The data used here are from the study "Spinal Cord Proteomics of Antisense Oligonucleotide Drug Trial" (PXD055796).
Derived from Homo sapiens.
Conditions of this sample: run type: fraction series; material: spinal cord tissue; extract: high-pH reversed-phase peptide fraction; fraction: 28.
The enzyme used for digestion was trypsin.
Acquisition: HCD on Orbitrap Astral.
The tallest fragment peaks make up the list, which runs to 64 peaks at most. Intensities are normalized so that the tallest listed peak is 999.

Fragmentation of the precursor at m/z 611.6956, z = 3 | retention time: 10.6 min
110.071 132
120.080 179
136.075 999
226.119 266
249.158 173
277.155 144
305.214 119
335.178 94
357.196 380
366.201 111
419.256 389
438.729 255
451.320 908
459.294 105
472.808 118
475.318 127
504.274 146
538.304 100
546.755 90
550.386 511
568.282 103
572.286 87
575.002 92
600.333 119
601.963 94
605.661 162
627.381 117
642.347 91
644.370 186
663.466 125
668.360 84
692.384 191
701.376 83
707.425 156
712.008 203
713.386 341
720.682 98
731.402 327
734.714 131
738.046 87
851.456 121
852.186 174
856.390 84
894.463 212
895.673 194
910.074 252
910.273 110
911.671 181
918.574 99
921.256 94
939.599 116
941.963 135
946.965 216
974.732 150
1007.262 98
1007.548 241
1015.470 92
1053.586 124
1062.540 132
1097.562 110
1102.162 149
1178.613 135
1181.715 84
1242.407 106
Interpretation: (tmtpro)-NPQSYLYLVK(tmtpro), probability 99%
Formula: C74[13C]14H139N15[15N]4O22
Monoisotopic mass: 1832.0693 Da
Precursor mass error: -2.4 ppm
Share of listed intensity explained: 37%
Bond coverage: 8 of 9
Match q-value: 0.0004
Protein: Unconventional myosin-Ic (MYO1C, O00159)
Observed mass: 1832.065 Da
Annotated peaks: 451.320 (y1), 550.386 (y2), 663.466 (y3), 419.256 (b1), 644.370 (b3), 731.402 (b4), 894.463 (b5), 1007.548 (b6), 713.386 (b4-H2O), 136.075 (Imm-Y), 305.214 (intact tag)